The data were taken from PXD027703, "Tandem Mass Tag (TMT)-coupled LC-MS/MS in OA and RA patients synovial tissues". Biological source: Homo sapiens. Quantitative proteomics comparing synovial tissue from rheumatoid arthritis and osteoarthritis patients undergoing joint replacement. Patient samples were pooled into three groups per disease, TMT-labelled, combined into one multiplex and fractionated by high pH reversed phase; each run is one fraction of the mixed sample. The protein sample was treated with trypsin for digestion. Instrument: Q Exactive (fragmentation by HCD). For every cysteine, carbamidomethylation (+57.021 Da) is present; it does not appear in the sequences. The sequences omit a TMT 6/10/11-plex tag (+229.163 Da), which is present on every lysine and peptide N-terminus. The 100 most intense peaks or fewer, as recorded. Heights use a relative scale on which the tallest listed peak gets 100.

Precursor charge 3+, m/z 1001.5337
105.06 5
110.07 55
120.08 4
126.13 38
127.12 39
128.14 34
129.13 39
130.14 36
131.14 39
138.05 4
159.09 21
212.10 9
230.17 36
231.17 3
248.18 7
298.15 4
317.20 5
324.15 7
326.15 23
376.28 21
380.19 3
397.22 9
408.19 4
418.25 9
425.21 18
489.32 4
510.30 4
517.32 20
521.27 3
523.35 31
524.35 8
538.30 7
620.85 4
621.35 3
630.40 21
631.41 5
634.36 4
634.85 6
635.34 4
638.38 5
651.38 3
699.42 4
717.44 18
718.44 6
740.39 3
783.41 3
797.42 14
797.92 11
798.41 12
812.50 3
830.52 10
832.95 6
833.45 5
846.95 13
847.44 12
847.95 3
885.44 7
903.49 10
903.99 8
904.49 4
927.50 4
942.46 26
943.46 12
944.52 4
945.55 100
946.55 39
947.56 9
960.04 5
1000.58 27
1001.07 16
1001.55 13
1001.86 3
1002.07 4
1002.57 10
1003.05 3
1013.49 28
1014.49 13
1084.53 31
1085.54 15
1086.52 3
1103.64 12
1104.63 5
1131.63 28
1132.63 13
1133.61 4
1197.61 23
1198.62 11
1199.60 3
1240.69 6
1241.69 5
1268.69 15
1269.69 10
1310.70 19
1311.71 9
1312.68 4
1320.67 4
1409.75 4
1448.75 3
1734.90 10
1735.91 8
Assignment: STVLSLDWHPNNVLLAAGSCDFK
Probability: 0.99
Molecular formula: C129[13C]8H214N32[15N]2O39S
Precursor mass error: +1.8 ppm
Explained intensity: 85%
Backbone bonds with an ion: 20 of 22
Annotated peaks: 376.28 -> y(1) | 523.35 -> y(2) | 798.41 -> y(4) | 885.44 -> y(5) | 942.46 -> y(6) | 1013.49 -> y(7) | 1084.53 -> y(8) | 1197.61 -> y(9) | 1310.70 -> y(10) | 1734.90 -> y(14) | 317.20 -> b(1) | 418.25 -> b(2) | 517.32 -> b(3) | 630.40 -> b(4) | 717.44 -> b(5) | 830.52 -> b(6) | 945.55 -> b(7) | 1131.63 -> b(8) | 1268.69 -> b(9) | 634.85 -> b(9)++ | 740.39 -> b(11)++ | 797.42 -> b(12)++ | 846.95 -> b(13)++ | 903.49 -> b(14)++ | 960.04 -> b(15)++ | 699.42 -> b(5)-H2O | 489.32 -> a(3) | 1103.64 -> a(8) | 1240.69 -> a(9) | 212.10 -> int(PN) | 324.15 -> int(WH) | 326.15 -> int(PNN) | 425.21 -> int(PNNV) | 538.30 -> int(PNNVL) | 110.07 -> imm. H | 120.08 -> imm. F | 159.09 -> imm. W | 230.17 -> tag ion | 126.13 -> reporter ion | 127.12 -> reporter ion | 128.14 -> reporter ion | 129.13 -> reporter ion | 130.14 -> reporter ion | 131.14 -> reporter ion | 231.17 -> tag ion iso1 | 524.35 -> y(2) iso1 | 631.41 -> b(4) iso1 | 635.34 -> b(9)++ iso1 | 718.44 -> b(5) iso1 | 797.92 -> b(12)++ iso1 | 847.44 -> b(13)++ iso1 | 847.95 -> b(13)++ iso2 | 903.99 -> b(14)++ iso1 | 904.49 -> b(14)++ iso2 | 943.46 -> y(6) iso1 | 946.55 -> b(7) iso1 | 947.56 -> b(7) iso2 | 1014.49 -> y(7) iso1 | 1085.54 -> y(8) iso1 | 1132.63 -> b(8) iso1 | 1198.62 -> y(9) iso1 | 1241.69 -> a(9) iso1 | 1269.69 -> b(9) iso1 | 1311.71 -> y(10) iso1 | 1735.91 -> y(14) iso1